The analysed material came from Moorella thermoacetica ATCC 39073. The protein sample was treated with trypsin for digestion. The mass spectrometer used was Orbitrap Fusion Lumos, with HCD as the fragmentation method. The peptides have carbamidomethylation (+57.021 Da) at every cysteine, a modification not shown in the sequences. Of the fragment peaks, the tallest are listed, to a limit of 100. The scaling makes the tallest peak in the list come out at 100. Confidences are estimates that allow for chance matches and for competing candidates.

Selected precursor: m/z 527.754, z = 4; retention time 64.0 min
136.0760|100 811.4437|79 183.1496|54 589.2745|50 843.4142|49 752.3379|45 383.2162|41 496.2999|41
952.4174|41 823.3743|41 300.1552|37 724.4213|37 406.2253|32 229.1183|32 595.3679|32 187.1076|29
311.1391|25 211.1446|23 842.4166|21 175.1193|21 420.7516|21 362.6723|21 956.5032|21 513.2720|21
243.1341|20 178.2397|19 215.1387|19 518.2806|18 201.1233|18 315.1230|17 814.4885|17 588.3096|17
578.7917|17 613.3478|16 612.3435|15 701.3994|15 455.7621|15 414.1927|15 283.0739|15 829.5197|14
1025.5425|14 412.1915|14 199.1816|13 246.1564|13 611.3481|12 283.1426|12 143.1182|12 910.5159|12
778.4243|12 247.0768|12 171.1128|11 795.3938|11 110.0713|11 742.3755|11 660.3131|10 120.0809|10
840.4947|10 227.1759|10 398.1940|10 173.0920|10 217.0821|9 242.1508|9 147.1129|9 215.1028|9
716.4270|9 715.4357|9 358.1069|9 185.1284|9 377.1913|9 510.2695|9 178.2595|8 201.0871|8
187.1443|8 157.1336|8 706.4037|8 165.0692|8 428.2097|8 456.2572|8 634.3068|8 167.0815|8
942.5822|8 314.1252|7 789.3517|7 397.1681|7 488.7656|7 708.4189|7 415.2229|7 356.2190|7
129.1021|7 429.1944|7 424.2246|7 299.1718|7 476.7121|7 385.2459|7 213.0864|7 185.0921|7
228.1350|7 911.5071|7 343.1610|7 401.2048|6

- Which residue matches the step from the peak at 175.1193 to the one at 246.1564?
  Gap 71.0371: alanine (A), residue mass 71.0371.

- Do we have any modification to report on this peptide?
  No, none.

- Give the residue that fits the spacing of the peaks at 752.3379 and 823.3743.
  Peak-to-peak difference 71.0364; matches alanine (A), residue mass 71.0371.

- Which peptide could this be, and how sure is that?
  YGRPDYAEMDVSEVIHAR (secure)

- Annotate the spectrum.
  175.1193 is y1, 246.1564 is y2, 383.2162 is y3, 496.2999 is y4, 595.3679 is y5, 811.4437 is y7, 406.2253 is y7++, 910.5159 is y8, 455.7621 is y8++, 1025.5425 is y9, 513.2720 is y9++, 578.7917 is y10++, 377.1913 is b3, 589.2745 is b5, 752.3379 is b6, 823.3743 is b7, 412.1915 is b7++, 952.4174 is b8, 476.7121 is b8++, 706.4037 is y6-H2O, 634.3068 is y11-H2O++, 173.0920 is AE-CO internal, 185.0921 is PD-CO internal, 187.1076 is VS internal, 201.0871 is AE internal, 201.1233 is EV-CO internal, 213.0864 is PD internal, 215.1028 is DV internal, 217.0821 is SE internal, 229.1183 is EV internal, 247.0768 is MD internal, 415.2229 is VSEV internal, 110.0713 is immonium H, 136.0760 is immonium Y

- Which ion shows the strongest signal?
  What appears at m/z 136.0760 is immonium Y, namely the immonium ion of tyrosine.

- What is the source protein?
  BREX-3 system P-loop-containing protein BrxF (Moth_0637, Q2RKS4), residues 128 to 145.